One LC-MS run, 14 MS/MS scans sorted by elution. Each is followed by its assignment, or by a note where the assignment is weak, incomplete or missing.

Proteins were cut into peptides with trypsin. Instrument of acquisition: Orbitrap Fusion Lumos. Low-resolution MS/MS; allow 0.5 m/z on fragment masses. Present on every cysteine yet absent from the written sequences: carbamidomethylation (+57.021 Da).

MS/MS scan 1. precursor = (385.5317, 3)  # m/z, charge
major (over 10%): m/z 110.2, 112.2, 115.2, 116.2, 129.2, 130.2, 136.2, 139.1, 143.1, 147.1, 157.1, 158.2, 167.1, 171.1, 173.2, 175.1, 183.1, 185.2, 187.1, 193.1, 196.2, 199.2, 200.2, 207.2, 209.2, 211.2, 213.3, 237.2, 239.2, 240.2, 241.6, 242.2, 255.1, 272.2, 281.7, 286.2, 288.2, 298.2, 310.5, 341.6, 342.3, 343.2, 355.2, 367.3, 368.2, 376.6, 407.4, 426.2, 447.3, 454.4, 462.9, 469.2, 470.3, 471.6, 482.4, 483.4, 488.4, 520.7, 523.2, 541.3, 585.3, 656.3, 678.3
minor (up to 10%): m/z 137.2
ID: EKGEDNPPLR
Assignment confidence: strong
Fragment matches:
m/z 175.1: y1
m/z 288.2: y2
m/z 482.4: y4
m/z 241.6: y4²⁺
m/z 483.4: y4 iso1

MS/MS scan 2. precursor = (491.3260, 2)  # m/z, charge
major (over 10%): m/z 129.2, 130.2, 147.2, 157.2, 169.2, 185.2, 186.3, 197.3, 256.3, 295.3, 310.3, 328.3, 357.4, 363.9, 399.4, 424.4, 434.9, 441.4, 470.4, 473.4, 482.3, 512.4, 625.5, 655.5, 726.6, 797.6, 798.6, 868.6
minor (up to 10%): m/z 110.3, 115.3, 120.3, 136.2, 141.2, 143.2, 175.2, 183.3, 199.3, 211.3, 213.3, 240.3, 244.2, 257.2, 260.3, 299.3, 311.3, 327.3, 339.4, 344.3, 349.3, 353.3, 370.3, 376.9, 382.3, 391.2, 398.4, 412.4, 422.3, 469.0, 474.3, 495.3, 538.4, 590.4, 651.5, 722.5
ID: KQPIAAILK
Assignment confidence: strong
Fragment matches:
m/z 147.2: y1
m/z 260.3: y2
m/z 538.4: b5
m/z 722.5: b7
m/z 240.3: b2-NH3
m/z 482.3: p-H2O²⁺

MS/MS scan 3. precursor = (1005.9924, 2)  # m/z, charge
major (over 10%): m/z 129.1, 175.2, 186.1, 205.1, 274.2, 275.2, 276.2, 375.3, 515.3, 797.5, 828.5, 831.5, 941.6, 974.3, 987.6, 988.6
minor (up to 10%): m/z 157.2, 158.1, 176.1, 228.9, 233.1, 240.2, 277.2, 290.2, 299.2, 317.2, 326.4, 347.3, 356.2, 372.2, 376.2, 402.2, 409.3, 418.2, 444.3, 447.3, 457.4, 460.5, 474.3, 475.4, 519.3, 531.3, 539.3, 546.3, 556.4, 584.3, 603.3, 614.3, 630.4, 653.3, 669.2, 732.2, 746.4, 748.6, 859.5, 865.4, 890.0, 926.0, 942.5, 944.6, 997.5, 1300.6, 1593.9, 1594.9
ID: TMGKPPVDEDIPAEEQVR
Assignment confidence: moderate
Not ruled out: TMGKPPVDDEIPAEEQVR (very weak)
Another sequence also explains some of the peaks.
Fragment matches, assuming the first:
m/z 175.2: y1
m/z 274.2: y2
m/z 402.2: y3
m/z 531.3: y4
m/z 828.5: y7
m/z 941.6: y8
m/z 1300.6: y11
m/z 1593.9: y14
m/z 797.5: y14²⁺
m/z 890.0: y16²⁺
m/z 233.1: b2
m/z 290.2: b3
m/z 418.2: b4
m/z 515.3: b5
m/z 157.2: y1-H2O
m/z 205.1: a2
m/z 584.3: a6
m/z 942.5: y8 iso1
m/z 1594.9: y14 iso1

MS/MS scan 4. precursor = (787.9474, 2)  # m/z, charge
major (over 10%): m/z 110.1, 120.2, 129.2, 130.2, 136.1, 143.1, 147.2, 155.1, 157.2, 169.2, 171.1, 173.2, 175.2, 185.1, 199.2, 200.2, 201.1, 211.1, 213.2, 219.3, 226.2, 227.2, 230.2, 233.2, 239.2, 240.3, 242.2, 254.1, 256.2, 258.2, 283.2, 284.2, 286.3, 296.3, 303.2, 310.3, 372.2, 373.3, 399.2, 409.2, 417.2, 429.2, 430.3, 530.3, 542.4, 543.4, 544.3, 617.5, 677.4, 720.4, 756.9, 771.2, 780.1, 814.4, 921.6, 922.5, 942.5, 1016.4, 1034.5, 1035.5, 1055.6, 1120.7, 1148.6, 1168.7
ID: LLAMILEMTGLLEK
Assignment confidence: moderate
Not ruled out: RYTSEIGIIIGPQK (very weak)
Another sequence also explains some of the peaks.
Fragment matches, assuming the first:
m/z 147.2: y1
m/z 429.2: b4
m/z 542.4: b5
m/z 1016.4: b9
m/z 129.2: y1-H2O
m/z 1055.6: b10-H2O
m/z 1168.7: b11-H2O
m/z 199.2: a2

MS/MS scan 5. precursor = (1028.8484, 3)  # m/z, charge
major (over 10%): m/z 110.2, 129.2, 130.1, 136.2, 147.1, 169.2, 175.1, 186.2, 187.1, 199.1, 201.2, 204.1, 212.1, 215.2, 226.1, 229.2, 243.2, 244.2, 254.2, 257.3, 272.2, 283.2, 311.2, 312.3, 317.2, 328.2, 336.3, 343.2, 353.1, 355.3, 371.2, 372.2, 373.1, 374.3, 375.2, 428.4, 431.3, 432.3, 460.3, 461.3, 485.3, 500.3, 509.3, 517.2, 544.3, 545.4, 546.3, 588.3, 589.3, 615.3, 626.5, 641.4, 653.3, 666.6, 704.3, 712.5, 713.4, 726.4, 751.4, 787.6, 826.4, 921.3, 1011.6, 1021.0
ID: MGQQTLLLTHNIDTLGQM[+15.9949]SCNPAIGGIGK
Assignment confidence: strong
Fragment matches:
m/z 147.1: y1
m/z 204.1: y2
m/z 317.2: y3
m/z 374.3: y4
m/z 431.3: y5
m/z 544.3: y6
m/z 615.3: y7
m/z 712.5: y8
m/z 826.4: y9
m/z 129.2: y1-H2O
m/z 641.4: b6-H2O
m/z 110.2: H immonium
m/z 545.4: y6 iso1

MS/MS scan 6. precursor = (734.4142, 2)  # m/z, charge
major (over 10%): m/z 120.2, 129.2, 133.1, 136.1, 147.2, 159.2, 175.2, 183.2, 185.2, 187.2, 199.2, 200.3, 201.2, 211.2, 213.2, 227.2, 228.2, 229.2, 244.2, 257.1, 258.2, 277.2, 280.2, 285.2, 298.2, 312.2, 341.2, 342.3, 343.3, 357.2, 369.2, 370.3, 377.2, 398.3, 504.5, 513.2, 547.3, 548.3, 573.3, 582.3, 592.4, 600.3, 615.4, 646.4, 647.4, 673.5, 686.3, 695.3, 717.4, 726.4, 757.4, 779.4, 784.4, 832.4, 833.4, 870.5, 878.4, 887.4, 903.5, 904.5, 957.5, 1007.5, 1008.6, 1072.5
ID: PTVRKQPLQNMR
Assignment confidence: weak
Fragment matches:
m/z 175.2: y1
m/z 199.2: b2
m/z 298.2: b3
m/z 582.3: b5
m/z 280.2: b3-H2O

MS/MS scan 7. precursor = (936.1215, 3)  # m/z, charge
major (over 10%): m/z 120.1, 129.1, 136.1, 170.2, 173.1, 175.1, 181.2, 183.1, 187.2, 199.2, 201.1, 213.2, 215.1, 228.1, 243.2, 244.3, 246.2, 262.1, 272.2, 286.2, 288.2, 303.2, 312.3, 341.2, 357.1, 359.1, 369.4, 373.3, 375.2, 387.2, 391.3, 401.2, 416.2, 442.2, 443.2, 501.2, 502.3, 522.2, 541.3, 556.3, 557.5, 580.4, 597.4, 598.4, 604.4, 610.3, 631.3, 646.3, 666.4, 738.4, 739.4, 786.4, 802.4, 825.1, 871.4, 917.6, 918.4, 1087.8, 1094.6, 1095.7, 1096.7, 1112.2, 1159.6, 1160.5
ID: VYAGEPVPANADGFDM[+15.9949]LVVFGGPQSPR
Assignment confidence: weak
Not ruled out: ELAVQSANSTNSQSDLDSIQAEITQR isolated at M+1 (very weak)
Another sequence also explains some of the peaks.
Fragment matches, assuming the first:
m/z 175.1: y1
m/z 272.2: y2
m/z 359.1: y3
m/z 391.3: b4
m/z 1112.2: b22²⁺
m/z 1160.5: b23²⁺
m/z 120.1: F immonium
m/z 136.1: Y immonium

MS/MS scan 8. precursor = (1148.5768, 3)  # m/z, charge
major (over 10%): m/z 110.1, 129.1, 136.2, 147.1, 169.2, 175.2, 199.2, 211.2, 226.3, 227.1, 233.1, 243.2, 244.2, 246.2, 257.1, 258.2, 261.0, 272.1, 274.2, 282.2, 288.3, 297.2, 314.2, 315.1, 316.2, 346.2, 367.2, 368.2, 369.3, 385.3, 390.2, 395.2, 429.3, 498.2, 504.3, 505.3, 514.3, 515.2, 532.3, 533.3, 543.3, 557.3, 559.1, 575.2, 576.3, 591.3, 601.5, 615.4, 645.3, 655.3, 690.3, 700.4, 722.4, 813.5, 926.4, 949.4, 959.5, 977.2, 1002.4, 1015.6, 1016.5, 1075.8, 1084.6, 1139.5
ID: AANKFPAIIYGGSEAPIAIELDHDQVMNMQAK isolated at M+1
Assignment confidence: strong
Fragment matches:
m/z 147.1: y1
m/z 346.2: y3
m/z 591.3: y5
m/z 722.4: y6
m/z 949.4: y8
m/z 977.2: y17²⁺
m/z 257.1: b3
m/z 385.3: b4
m/z 532.3: b5
m/z 315.1: b6²⁺
m/z 700.4: b7
m/z 813.5: b8
m/z 926.4: b9
m/z 367.2: b4-H2O
m/z 514.3: b5-H2O
m/z 504.3: a5
m/z 129.1: y1-H2O or b3²⁺
m/z 601.5: y10²⁺ or a6
m/z 110.1: H immonium
m/z 136.2: Y immonium
m/z 533.3: b5 iso1

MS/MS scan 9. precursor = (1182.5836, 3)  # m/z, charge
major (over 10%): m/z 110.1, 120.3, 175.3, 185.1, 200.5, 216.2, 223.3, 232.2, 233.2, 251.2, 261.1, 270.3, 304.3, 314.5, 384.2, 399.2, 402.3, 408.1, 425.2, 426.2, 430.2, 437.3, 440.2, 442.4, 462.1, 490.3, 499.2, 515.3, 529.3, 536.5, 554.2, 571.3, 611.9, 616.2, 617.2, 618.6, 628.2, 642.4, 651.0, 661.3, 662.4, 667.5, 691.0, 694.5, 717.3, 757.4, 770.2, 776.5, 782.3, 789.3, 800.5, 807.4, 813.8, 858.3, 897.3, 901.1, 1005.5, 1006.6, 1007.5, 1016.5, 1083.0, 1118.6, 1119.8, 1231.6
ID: SQHNSEVAANFHRHIETVRTGDDLSM[+15.9949]IHLLT isolated at M+1
Assignment confidence: very weak
Not ruled out: ANMLVSCDSGPVM[+15.9949]LAAATDIPVVALYSTVAAEHR (very weak)
Another sequence also explains some of the peaks.
Fragment matches, assuming the first:
m/z 616.2: y11²⁺
m/z 216.2: b2
m/z 554.2: b5
m/z 782.3: b7
m/z 110.1: H immonium

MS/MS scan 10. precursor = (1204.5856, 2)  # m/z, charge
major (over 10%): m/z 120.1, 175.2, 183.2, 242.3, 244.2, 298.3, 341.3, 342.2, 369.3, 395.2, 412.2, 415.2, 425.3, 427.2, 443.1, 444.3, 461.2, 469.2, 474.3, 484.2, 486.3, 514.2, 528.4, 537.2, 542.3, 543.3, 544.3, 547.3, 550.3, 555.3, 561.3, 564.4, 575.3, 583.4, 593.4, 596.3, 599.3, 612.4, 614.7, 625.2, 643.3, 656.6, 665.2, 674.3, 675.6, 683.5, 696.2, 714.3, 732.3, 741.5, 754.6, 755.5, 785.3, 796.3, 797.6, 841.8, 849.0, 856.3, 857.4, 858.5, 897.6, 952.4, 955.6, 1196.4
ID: [-17.0265]-QAPDFTAAAVLGSGEIVENFNFK
Assignment confidence: very strong
Fragment matches:
m/z 555.3: y4
m/z 897.6: y7
m/z 183.2: b2
m/z 395.2: b4
m/z 542.3: b5
m/z 643.3: b6
m/z 714.3: b7
m/z 785.3: b8
m/z 856.3: b9
m/z 955.6: b10
m/z 120.1: F immonium

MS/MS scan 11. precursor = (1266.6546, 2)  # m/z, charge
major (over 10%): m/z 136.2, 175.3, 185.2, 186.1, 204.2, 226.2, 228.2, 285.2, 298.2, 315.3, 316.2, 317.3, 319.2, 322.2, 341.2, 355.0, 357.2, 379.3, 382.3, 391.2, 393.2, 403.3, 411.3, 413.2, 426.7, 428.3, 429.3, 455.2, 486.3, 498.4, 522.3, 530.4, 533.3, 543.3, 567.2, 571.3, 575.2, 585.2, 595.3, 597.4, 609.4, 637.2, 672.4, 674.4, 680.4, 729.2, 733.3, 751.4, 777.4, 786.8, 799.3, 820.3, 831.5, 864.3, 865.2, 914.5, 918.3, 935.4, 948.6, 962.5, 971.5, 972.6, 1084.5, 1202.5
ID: [-17.0265]-QALAEDNLPLAESLLGHPFTISGR
Assignment confidence: strong
Fragment matches:
m/z 319.2: y3
m/z 533.3: y5
m/z 680.4: y6
m/z 777.4: y7
m/z 914.5: y8
m/z 971.5: y9
m/z 1084.5: y10
m/z 935.4: b9
m/z 972.6: y9 iso1

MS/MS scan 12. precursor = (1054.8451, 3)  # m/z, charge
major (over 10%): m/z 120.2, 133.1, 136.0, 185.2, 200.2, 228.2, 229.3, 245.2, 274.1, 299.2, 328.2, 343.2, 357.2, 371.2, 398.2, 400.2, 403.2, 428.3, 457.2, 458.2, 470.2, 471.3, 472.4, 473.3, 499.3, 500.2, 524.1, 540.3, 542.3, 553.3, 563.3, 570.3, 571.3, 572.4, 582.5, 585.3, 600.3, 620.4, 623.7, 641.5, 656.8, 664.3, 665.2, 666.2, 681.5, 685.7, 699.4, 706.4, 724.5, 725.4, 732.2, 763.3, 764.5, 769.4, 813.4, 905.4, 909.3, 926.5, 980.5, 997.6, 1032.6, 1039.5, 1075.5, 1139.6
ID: NLEITQNLAGGVDNTLASVLDCTVTPM[+15.9949]GSR
Assignment confidence: strong
Fragment matches:
m/z 563.3: y5
m/z 664.3: y6
m/z 763.3: y7
m/z 1139.6: y10
m/z 570.3: y10²⁺
m/z 228.2: b2
m/z 357.2: b3
m/z 470.2: b4
m/z 571.3: b5
m/z 699.4: b6
m/z 813.4: b7
m/z 926.5: b8
m/z 997.6: b9
m/z 499.3: b9²⁺
m/z 245.2: y2-NH3
m/z 553.3: b5-H2O
m/z 980.5: b9-NH3
m/z 200.2: a2
m/z 665.2: y6 iso1

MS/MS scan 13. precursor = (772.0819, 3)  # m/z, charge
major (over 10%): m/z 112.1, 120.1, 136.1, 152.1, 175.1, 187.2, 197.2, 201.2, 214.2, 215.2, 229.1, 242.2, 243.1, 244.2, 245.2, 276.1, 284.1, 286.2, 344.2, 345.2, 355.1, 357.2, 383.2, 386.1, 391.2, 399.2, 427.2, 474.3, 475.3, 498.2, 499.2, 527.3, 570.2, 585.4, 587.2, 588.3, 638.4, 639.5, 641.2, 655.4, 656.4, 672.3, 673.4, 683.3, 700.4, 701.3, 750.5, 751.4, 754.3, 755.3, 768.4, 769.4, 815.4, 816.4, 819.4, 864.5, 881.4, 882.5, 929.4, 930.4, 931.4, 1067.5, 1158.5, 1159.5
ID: QIIGADGLIFQDLDDLIEAVR
Assignment confidence: very strong
Fragment matches:
m/z 175.1: y1
m/z 345.2: y3
m/z 474.3: y4
m/z 587.2: y5
m/z 700.4: y6
m/z 815.4: y7
m/z 930.4: y8
m/z 1158.5: y10
m/z 242.2: b2
m/z 355.1: b3
m/z 655.4: b7
m/z 768.4: b8
m/z 881.4: b9
m/z 751.4: b8-NH3
m/z 750.5: b14²⁺ or b8-H2O
m/z 864.5: b16²⁺ or b9-NH3
m/z 120.1: F immonium
m/z 475.3: y4 iso1
m/z 769.4: b8 iso1
m/z 816.4: y7 iso1
m/z 931.4: y8 iso1
m/z 1159.5: y10 iso1

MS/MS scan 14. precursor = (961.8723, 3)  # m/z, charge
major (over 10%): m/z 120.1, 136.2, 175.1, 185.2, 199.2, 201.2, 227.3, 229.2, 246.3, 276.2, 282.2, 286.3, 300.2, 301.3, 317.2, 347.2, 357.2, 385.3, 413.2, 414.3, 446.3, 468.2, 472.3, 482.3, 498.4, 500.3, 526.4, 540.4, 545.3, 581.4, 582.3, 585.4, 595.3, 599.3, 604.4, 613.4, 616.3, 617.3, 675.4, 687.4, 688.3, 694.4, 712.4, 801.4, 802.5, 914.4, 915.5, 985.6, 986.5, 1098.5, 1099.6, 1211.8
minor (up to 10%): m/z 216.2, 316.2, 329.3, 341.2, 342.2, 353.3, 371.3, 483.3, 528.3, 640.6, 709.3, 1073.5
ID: IADIISVIDGIAFQTNILALNAAVEAAR isolated at M+1
Assignment confidence: strong
Fragment matches:
m/z 175.1: y1
m/z 246.3: y2
m/z 317.2: y3
m/z 446.3: y4
m/z 545.3: y5
m/z 616.3: y6
m/z 687.4: y7
m/z 801.4: y8
m/z 914.4: y9
m/z 985.6: y10
m/z 1098.5: y11
m/z 1211.8: y12
m/z 185.2: b2
m/z 300.2: b3
m/z 413.2: b4
m/z 526.4: b5
m/z 613.4: b6
m/z 712.4: b7
m/z 528.3: y5-NH3
m/z 599.3: y6-NH3
m/z 282.2: b3-H2O
m/z 595.3: b6-H2O
m/z 694.4: b7-H2O
m/z 585.4: a6
m/z 120.1: F immonium
m/z 414.3: b4 iso1
m/z 617.3: y6 iso1
m/z 688.3: y7 iso1
m/z 802.5: y8 iso1
m/z 915.5: y9 iso1
m/z 986.5: y10 iso1
m/z 1099.6: y11 iso1